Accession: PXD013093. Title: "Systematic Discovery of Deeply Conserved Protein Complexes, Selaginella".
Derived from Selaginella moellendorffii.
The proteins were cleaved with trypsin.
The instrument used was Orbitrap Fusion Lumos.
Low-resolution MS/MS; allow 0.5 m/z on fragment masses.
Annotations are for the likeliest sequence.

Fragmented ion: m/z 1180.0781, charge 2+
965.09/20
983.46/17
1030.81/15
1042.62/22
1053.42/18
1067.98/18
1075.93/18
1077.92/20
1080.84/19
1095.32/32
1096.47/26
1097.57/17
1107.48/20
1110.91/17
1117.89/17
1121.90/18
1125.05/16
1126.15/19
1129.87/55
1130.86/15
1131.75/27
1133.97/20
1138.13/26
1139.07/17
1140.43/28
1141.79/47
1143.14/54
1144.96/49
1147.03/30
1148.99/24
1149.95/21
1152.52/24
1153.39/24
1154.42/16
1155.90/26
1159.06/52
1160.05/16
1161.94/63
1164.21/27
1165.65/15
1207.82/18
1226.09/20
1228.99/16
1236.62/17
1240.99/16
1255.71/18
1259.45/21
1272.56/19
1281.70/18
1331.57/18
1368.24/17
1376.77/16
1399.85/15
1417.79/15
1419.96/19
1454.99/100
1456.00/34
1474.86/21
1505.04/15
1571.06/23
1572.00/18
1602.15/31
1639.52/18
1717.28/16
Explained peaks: {"b12": 1131.75, "y13": 1141.79, "y14": 1228.99, "y16": 1454.99, "y16 M+1": 1456.00, "y17": 1602.15}
Potential peptides:
* SIDGGAAADFPESPEAAAAAGLVSGK | 0.60
Observed mass: 2358.142 Da